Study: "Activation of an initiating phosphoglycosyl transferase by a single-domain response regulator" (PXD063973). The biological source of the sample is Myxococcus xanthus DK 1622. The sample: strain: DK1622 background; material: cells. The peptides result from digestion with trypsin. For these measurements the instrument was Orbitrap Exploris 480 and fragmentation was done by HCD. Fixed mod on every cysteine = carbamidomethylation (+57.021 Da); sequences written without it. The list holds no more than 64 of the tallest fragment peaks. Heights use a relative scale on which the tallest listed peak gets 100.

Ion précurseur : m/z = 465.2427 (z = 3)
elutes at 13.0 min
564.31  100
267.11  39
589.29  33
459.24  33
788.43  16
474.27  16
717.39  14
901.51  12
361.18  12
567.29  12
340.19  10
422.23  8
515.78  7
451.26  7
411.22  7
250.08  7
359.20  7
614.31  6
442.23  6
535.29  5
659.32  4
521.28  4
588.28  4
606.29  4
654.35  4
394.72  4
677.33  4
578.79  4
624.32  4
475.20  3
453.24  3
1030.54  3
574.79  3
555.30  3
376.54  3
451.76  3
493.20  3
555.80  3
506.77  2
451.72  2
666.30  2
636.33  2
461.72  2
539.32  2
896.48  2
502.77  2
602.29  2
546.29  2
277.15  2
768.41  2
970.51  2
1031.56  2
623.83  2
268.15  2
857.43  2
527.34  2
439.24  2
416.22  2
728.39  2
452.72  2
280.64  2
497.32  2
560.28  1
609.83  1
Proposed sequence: EHPEIAKDIEGR 99%
Elemental formula: C59H96N18O21
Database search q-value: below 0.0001
Ions assigned:
564.31  100 (y10 2+)
267.11  39 (b2)
589.29  33 (y5)
459.24  33 (precursor-H2O 3+)
788.43  16 (y7)
474.27  16 (y4)
717.39  14 (y6)
901.51  12 (y8)
361.18  12 (y3)
567.29  12 (?)
340.19  10 (int. PEI)
422.23  8 (y11 3+)
515.78  7 (y9 2+)
451.26  7 (y8 2+)
411.22  7 (int. PEIA)
250.08  7 (?)
359.20  7 (y6 2+)
614.31  6 (?)
442.23  6 (?)
535.29  5 (?)
659.32  4 (b6-H2O)
521.28  4 (?)
588.28  4 (b5-H2O)
606.29  4 (b5)
654.35  4 (int. PEIAKD)
394.72  4 (y7 2+)
677.33  4 (b6)
578.79  4 (?)
624.32  4 (y11-NH3 2+)
475.20  3 (?)
453.24  3 (?)
1030.54  3 (?)
574.79  3 (?)
555.30  3 (y10-H2O 2+)
376.54  3 (y10 3+)
451.76  3 (?)
493.20  3 (b4)
555.80  3 (y10-NH3 2+)
506.77  2 (y9-H2O 2+)
451.72  2 (b8-H2O 2+)
666.30  2 (?)
636.33  2 (?)
461.72  2 (?)
539.32  2 (int. PEIAK)
896.48  2 (?)
502.77  2 (?)
602.29  2 (?)
546.29  2 (?)
277.15  2 (?)
768.41  2 (?)
970.51  2 (?)
1031.56  2 (?)
623.83  2 (y11-H2O 2+)
268.15  2 (?)
857.43  2 (?)
527.34  2 (?)
439.24  2 (?)
416.22  2 (?)
728.39  2 (?)
452.72  2 (?)
280.64  2 (?)
497.32  2 (?)
560.28  1 (?)
609.83  1 (?)